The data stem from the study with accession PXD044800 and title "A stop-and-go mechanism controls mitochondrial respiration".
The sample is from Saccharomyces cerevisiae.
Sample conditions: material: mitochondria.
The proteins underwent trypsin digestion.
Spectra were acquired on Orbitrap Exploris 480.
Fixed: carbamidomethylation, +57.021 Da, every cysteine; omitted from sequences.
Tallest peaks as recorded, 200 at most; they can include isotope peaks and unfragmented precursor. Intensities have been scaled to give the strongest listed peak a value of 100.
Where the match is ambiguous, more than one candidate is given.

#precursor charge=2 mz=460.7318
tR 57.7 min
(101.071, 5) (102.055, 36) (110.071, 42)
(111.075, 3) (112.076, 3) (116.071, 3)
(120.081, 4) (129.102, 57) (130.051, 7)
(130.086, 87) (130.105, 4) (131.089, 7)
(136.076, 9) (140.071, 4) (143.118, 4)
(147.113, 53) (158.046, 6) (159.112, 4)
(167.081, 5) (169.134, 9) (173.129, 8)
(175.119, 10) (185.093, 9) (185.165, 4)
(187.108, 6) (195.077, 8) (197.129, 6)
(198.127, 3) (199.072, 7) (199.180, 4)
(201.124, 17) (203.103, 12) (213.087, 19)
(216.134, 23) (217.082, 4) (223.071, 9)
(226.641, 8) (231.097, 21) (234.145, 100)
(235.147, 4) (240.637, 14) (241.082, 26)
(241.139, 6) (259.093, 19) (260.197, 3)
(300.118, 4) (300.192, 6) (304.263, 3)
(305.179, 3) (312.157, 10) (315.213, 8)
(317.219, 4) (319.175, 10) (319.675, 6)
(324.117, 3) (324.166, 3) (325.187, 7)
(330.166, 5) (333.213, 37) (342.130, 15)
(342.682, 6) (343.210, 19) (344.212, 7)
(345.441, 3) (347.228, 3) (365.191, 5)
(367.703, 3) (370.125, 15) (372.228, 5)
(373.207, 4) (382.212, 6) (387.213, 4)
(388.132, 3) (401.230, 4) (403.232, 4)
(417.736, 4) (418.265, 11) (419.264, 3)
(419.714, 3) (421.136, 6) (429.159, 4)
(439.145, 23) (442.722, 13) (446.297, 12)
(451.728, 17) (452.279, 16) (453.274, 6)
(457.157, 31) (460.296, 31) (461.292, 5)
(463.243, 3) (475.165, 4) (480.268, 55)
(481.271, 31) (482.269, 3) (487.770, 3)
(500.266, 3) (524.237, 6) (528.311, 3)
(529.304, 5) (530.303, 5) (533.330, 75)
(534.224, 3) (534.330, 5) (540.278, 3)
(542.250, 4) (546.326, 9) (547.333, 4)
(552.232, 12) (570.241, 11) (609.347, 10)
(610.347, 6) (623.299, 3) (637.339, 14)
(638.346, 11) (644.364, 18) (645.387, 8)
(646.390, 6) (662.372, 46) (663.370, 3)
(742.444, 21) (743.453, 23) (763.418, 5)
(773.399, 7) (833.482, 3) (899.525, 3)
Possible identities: {"[Formyl]-ETESLVSK": "90%"}
Formula: C38H65N9O17 | Theoretical neutral mass: 919.4498 Da | Precursor mass error: -0.9 ppm | Explained intensity: 53% | Backbone bonds with an ion: 7 of 7 | Taxon: Saccharomyces cerevisiae | Residues whose order the peaks leave open: none
Peaks accounted for:
102.055  E immonium
129.102  y1-H2O
130.051  a1
130.086  y1-NH3
130.105  y1-H2O+i
131.089  y1-NH3+i
147.113  y1
158.046  b1
159.112  int VS-CO
173.129  int SL-CO
187.108  int VS
199.072  int ES-H2O
201.124  int SL
216.134  y2-H2O
217.082  int ES
231.097  a2
234.145  y2
235.147  y2+i
241.082  b2-H2O
259.093  b2
300.192  int SLV
312.157  int ESL-H2O
330.166  int ESL
333.213  y3
370.125  b3-H2O
373.207  y7-H2O(2+)
382.212  y7(2+)
388.132  b3
446.297  y4
451.728  precursor-H2O(2+)
457.157  b4-H2O
475.165  b4
533.330  y5
534.330  y5+i
570.241  b5-H2O
644.364  y6-H2O
662.372  y6
663.370  y6+i
763.418  y7